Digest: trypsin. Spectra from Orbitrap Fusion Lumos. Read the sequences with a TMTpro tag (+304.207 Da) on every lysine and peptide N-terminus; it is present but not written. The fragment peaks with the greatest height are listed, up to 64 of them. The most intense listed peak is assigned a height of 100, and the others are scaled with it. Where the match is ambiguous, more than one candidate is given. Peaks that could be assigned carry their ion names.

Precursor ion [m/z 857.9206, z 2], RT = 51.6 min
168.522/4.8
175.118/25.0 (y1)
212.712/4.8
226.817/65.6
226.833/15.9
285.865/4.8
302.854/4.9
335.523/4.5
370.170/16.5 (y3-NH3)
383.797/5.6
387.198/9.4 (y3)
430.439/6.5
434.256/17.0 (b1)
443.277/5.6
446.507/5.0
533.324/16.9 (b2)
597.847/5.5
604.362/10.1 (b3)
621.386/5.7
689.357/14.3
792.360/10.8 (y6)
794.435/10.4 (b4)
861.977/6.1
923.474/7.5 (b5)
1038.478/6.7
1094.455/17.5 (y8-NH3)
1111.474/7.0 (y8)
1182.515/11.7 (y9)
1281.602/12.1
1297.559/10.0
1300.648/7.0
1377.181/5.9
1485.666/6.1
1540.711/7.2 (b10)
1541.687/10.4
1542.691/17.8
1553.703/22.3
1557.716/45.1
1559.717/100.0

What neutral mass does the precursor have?
Neutral mass = 2 × (m/z − 1.00728) = 1713.827 Da.

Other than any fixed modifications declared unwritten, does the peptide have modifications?
Yes, as follows: oxidation to kynurenine on W4.

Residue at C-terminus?
Arginine, i.e. R.

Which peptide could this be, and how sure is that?
#1 EVAW[Trp->Kynurenin]EQNYPDR, 90%

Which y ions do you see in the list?
y1, y3, y6, y8 and y9.

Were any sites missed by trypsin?
The peptide contains none.

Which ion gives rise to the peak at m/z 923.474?
m/z 923.474 is b5: the first 5 residues (EVAWE), charge 1+.

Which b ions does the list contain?
b1, b2, b3, b4, b5 and b10.